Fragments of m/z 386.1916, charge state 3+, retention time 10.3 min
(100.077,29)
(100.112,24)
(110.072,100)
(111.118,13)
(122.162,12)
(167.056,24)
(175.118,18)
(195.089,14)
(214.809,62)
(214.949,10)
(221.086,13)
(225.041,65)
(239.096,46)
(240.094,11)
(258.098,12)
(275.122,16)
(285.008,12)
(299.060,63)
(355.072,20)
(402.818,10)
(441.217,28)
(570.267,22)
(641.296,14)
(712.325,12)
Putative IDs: {"HHGLAAEHER": 0.99}
PTMs: none | Theoretical neutral mass: 1155.5534 Da | Precursor error: -0.3 ppm | Explained intensity: 32% | Bonds covered: 6 of 9 | Precursor neutral mass: 1155.553 Da
Assigned peaks: 110.072 [H immonium], 441.217 [y3], 570.267 [y4], 175.118 [y1], 275.122 [b2], 641.296 [y5], 712.325 [y6]

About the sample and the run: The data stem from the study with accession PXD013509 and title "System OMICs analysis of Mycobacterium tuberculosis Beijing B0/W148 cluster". This one is from Mycobacterium tuberculosis. Conditions of this sample: material: cells; medium: Middlebrook 7H9 with OADC; extract: whole-cell lysate, in-gel trypsin digest. Protein digestion was performed with trypsin. For these measurements the instrument was Q Exactive.